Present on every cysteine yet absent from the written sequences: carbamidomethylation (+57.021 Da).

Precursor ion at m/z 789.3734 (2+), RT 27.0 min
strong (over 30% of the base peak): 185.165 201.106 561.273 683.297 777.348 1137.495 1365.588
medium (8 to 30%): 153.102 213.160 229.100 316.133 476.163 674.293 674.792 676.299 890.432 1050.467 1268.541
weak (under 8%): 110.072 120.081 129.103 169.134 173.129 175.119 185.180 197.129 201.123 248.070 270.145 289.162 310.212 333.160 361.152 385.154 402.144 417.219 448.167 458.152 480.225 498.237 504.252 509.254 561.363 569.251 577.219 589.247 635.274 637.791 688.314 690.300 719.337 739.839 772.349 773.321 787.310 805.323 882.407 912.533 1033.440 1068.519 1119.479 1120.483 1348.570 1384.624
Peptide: VIPMSCITN(deam)GSGANR
Assignment confidence: confident
PTMs: deamidation on N9; Monoisotopic mass: 1576.7338 Da; Bonds covered: 13 of 14; Protein: Echinoderm microtubule-associated protein-like 4 (EML4, Q9HC35); Protein positions: 77-91; Observed mass: 1576.732 Da; Residues whose order the peaks leave open: G12-A13
Peak annotations:
y1	175.12
a2	185.17
internal PM-CO	201.11
b2	213.16
internal PM	229.10
internal SC	248.07
y2	289.16
b3	310.21
internal PMS	316.13
internal SCI	361.15
y4	417.22
internal PMSC	476.16
y5	504.25
y6	561.27
y11²⁺	569.25
internal PMSCI	589.25
y13-H2O²⁺	674.29
y13-H2O²⁺ iso1	674.79
y7	676.30
y13²⁺	683.30
b6	688.31
y14²⁺	739.84
y8	777.35
y9	890.43
y10-NH3	1033.44
y10	1050.47
y11-H2O	1119.48
y11	1137.50
y12	1268.54
y13-NH3	1348.57
y13	1365.59

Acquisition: Sample source (organism): Homo sapiens. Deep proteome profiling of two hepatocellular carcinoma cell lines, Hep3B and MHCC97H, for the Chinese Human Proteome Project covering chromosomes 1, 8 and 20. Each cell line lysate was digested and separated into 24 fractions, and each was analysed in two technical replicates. The sample: run type: fraction series; strain: Hep3B; material: cells; health: hepatocellular carcinoma; method: Q Exactive, data-dependent LC-MS/MS; fraction: fraction 10. The fragmentation method was HCD.